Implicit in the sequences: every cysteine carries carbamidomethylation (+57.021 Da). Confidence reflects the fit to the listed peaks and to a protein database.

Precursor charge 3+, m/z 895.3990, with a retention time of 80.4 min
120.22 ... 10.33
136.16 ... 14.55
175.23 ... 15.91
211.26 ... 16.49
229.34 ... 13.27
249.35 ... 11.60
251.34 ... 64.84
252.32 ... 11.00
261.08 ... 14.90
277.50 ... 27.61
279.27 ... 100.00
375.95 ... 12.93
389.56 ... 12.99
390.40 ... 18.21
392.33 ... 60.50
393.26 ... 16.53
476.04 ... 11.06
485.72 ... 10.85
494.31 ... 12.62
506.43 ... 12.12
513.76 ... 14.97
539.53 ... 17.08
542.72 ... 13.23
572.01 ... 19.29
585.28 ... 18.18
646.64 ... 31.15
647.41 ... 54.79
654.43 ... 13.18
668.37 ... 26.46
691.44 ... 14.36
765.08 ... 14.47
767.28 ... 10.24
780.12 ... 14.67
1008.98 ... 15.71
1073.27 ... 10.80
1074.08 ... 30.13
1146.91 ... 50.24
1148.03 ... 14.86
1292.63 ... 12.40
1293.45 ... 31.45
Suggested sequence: DYIFEVMDCSMPLIGEHQ(+0.98)VEDR
Confidence in the match: 0.30
Competing matches: DYIFEVMDCSMPLIGEHQVEDR isolated at M+1, 0.10; anything else, 0.60
Deamidation and a 13C precursor both add about 1 Da.
Measured neutral mass: 2683.175 Da
Ion assignments for the first candidate: 279.27 is b2, 251.34 is a2, 392.33 is b3, 647.41 is y5, 1146.91 is y19++, 1293.45 is y11, 668.37 is b5, 539.53 is b4, 393.26 is b3 isotope, 175.23 is y1, 1008.98 is y17++, 136.16 is Y immonium, 476.04 is y12+++, 485.72 is y8++, 120.22 is F immonium

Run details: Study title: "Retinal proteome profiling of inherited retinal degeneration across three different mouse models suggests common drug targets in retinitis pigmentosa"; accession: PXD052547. The sample was obtained from Mus musculus. The study profiles the retinal proteome of three inherited retinal degeneration mouse models (rd10, RhoP23H/WT and Rpe65 knockout) against age- and sex-matched wild-type mice to find shared disease pathways and drug targets in retinitis pigmentosa. Cohorts were raised at two institutions and measured in three facilities with data-dependent or data-independent acquisition. The runs here are P23H heterozygous retinas from one data-dependent acquisition cohort. Conditions of this sample: material: retina; genotype: RhoP23H/WT heterozygous; health: retinitis pigmentosa model (autosomal dominant). The digesting enzyme was trypsin. Run on Orbitrap Fusion Lumos, fragmented with HCD. Fragment masses are of low resolution, good to about 0.5 m/z.